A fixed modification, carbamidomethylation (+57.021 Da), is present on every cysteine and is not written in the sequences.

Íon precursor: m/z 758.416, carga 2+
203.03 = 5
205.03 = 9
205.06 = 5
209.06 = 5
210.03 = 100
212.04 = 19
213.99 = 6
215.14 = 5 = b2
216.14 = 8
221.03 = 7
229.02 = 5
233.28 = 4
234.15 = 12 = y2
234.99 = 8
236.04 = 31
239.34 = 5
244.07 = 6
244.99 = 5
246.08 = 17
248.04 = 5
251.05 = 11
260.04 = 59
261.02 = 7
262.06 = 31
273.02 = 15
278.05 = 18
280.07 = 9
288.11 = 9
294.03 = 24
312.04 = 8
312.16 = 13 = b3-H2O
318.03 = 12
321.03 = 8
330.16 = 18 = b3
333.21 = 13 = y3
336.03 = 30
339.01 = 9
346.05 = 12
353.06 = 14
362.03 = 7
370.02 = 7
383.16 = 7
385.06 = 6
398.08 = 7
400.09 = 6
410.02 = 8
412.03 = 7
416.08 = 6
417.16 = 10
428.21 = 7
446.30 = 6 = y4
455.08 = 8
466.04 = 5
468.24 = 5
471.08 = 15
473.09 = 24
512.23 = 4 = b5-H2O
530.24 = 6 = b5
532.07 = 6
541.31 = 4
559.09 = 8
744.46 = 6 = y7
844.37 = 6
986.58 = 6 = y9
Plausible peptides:
- ITDAELENAIIVSK, 90%
PTMs: none; Formula: C66H114N16O24; Matched intensity: 11%; Cleavages seen: 7 of 13; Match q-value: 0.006; Precursor neutral mass: 1514.817 Da

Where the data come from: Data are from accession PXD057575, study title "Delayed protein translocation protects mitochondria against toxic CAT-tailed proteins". Species sampled: Saccharomyces cerevisiae. Conditions of this sample: material: cells; treatment: GFP-Trap pull-down of NS-mtGFP; medium: SLac-Ura with 0.5% galactose; time: 20 h growth; extract: on-bead tryptic digest. The protein sample was treated with trypsin for digestion. Measured on impact II. Note that fragments of known charge are reported as if singly charged.